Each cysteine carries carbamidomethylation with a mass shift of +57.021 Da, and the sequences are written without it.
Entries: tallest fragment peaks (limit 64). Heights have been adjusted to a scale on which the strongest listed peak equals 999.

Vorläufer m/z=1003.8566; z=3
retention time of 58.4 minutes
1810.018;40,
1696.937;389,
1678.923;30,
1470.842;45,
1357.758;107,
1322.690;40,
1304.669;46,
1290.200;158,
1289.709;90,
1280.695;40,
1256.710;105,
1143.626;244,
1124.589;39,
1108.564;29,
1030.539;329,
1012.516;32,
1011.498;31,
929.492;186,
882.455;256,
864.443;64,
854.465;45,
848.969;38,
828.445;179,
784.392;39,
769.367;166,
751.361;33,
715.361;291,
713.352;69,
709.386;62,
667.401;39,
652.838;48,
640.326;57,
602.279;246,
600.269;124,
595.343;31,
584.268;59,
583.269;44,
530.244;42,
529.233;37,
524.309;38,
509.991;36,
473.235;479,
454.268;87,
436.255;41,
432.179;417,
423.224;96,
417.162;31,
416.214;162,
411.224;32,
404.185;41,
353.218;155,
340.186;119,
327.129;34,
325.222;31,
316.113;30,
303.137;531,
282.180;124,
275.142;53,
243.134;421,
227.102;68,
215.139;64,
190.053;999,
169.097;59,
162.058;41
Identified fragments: 416.214 [y4] | 473.235 [y5] | 602.279 [y6] | 715.361 [y7] | 828.445 [y8] | 929.492 [y9] | 1030.539 [y10] | 1143.626 [y11] | 1256.710 [y12] | 1357.758 [y13] | 1470.842 [y14] | 1696.937 [y16] | 848.969 [y16(2+)] | 1810.018 [y17] | 190.053 [b1] | 303.137 [b2] | 432.179 [b3] | 529.233 [b4] | 600.269 [b5] | 713.352 [b6] | 784.392 [b7] | 584.268 [y6-H2O] | 1678.923 [y16-H2O] | 1280.695 [y25-H2O(2+)] | 162.058 [a1] | 275.142 [a2] | 404.185 [a3] | 169.097 [int(PA)] | 215.139 [int(LT)] | 227.102 [int(EP)] | 243.134 [int(LE)] | 282.180 [int(PAL)] | 316.113 [int(GEE)] | 327.129 [int(GPGD)] | 340.186 [int(LEP)] | 353.218 [int(PALA)] | 411.224 [int(LEPA)] | 417.162 [int(TGEE)] | 454.268 [int(PALAT)] | 667.401 [int(PELTLL)]
Sequence: (+42.01)-M(+15.99)LEPALATGEELPELTLLTTLLEGPGDK
Posterior probability: 0.99
Next best: -
Calculated monoisotopic mass: 3008.5515 Da | Mass error: -1.2 ppm | Bond coverage: 20 of 27 | Source protein: Rho guanine nucleotide exchange factor 25 (ARHGEF25, Q86VW2)

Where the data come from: Sampled organism(s): Homo sapiens. Tandem mass spectra were obtained by HCD.